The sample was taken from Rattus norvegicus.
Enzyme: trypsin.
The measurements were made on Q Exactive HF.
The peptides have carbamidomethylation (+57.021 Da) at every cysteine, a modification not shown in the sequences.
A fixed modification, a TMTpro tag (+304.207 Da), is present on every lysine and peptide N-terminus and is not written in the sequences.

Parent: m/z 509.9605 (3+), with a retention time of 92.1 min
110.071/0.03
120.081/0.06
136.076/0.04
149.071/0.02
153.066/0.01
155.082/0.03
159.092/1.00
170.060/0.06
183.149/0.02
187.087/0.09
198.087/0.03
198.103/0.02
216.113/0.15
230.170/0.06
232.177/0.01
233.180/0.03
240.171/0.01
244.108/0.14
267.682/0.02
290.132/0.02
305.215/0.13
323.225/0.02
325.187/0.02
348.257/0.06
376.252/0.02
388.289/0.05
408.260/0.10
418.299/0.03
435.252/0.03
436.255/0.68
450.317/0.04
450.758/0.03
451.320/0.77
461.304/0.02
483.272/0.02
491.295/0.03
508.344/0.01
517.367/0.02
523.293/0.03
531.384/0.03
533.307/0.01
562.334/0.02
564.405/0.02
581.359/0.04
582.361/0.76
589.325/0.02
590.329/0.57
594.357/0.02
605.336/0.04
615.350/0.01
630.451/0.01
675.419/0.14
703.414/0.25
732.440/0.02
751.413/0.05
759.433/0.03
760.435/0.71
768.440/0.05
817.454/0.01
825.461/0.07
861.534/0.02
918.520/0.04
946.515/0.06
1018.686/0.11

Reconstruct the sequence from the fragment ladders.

In neutral form, the 3+ precursor at m/z 509.9605 has a mass of 1526.860 Da.

Take water plus a proton (19.018) as the start and read the y series from the C-terminus:
y1 451.320: +432.302 = K(+304.21)
y2 582.361: +131.041 = M
y3 768.440: +186.079 = W
y4 825.461: +57.021 = G
The whole peptide (MH+) lies 702.41 above the last y ion, matching a gap of unknown composition

b ions read from the N-terminal end; the starting point is a proton (1.007):
b1 436.255: +435.248 = M with the terminal +304.21
b2 533.307: +97.052 = P
b3 590.329: +57.022 = G
b4 703.414: +113.085 = L/I
b5 760.435: +57.021 = G
b6 946.515: +186.080 = W
Beyond the last b ion, up to the whole peptide (MH+, less water): 563.34 = a gap that fits K(+304.21) + M (order open)

The matching peptide is MPGLGWMK; 1526.860 Da is its calculated mass. These steps cannot tell L from I.

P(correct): 99%
Labelled peaks: int PG = 155.082; imm. W = 159.092; int GW-CO = 216.113; int GW = 244.108; tag ion = 305.215; int PGLG = 325.187; a1 = 408.260; b1 = 436.255; y1 = 451.320; b2 = 533.307; a3 = 562.334; y2 = 582.361; b3 = 590.329; a4 = 675.419; b4 = 703.414; a5 = 732.440; y3-NH3 = 751.413; b5 = 760.435; y3 = 768.440; y4 = 825.461; a6 = 918.520; b6 = 946.515